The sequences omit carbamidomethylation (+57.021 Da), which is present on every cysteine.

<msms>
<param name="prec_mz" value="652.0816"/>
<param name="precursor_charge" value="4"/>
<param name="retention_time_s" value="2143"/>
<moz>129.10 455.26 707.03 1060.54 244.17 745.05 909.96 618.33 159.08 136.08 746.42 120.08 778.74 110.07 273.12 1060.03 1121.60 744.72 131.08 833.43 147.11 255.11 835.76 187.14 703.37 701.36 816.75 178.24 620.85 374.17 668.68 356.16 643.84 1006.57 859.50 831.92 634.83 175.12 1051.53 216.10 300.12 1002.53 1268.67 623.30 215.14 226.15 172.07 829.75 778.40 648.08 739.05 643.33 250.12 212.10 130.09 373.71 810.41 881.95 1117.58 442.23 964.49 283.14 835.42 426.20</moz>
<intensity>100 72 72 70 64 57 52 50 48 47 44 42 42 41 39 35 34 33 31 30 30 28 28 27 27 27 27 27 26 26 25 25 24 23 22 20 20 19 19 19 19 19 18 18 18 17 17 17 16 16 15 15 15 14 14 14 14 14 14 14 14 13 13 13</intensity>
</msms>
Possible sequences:
1. TGNTLN(+0.98)GKGVEQHFDFIKYPNPK [almost certain, 98%]
Calculated mass: 2604.2973 Da
Mass error: +0.0 ppm
Backbone bonds with an ion: 18 of 22
Neutral mass: 2604.297 Da
Identified fragments:
129.10,y1-H2O
455.26,y4
707.03,y18+++
1060.54,y18++ isotope
244.17,y2
745.05,y19+++ isotope
909.96,y15++
618.33,y5
159.08,b2
136.08,Y immonium
746.42,y6
120.08,F immonium
778.74,y20+++ isotope
110.07,H immonium
273.12,b3
1060.03,y18++
1121.60,y9
744.72,y19+++
131.08,a2
147.11,y1
255.11,b3-H2O
835.76,y22+++ isotope
187.14,internal TL-CO
703.37,y11++
374.17,b4
668.68,y17+++
356.16,b4-H2O
1006.57,y8
859.50,y7
831.92,y13++
634.83,y10++
1051.53,y18-NH3++
216.10,internal NT
1002.53,y17++
1268.67,y10
215.14,internal TL
226.15,y2-H2O
172.07,internal GN
778.40,y20+++
212.10,internal PN
130.09,y1-NH3
373.71,y6++
835.42,y22+++

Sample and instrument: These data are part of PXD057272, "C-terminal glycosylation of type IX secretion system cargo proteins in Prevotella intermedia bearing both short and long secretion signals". The sample comes from Prevotella intermedia ATCC 25611 = DSM 20706. The sample: strain: ATCC 25611; medium: brain-heart infusion and tryptic soy broth with hemin, vitamin K and cysteine; time: 24 h growth. Digestion enzyme: trypsin. Acquisition was done on Orbitrap Fusion Lumos.